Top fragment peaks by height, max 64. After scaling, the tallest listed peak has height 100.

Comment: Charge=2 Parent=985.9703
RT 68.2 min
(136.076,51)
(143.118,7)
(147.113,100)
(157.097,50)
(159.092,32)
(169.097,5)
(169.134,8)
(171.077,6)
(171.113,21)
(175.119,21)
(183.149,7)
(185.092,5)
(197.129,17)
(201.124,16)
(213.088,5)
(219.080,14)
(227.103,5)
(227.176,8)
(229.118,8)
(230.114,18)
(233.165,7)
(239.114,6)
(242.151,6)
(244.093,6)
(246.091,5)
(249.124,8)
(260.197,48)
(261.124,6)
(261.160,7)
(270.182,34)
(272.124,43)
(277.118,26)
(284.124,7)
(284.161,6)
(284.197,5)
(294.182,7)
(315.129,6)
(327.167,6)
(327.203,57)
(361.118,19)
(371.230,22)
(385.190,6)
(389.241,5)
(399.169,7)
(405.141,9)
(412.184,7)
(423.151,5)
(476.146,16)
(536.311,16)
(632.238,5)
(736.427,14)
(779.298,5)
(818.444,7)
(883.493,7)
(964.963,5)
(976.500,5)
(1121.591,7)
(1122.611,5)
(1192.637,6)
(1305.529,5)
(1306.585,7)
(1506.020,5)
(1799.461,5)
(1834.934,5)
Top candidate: [+43.0058]-LDMNDFAHTFSLFEIK
ID confidence: probable
Modified residues: carbamylation on the N-terminus
Chemical formula: C90H131N21O27S
Theoretical neutral mass: 1969.9244 Da
Error: +0.8 ppm
Explained intensity: 41%
Measured neutral mass: 1969.926 Da
Labelled peaks:
ion	m/z
y1	147.113
b1	157.097
y2	260.197
b2	272.124
internal-DMN	361.118
y3-H2O	371.230
y3	389.241
internal-DMND	476.146
y4	536.311
b5	632.238
y6	736.427
b6	779.298
y7	883.493
y9	1121.591
y10	1192.637
b11-NH3	1305.529

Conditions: This sample is of Vibrio anguillarum origin. The proteins had been digested by trypsin. MS instrument: Q Exactive | fragmentation: HCD.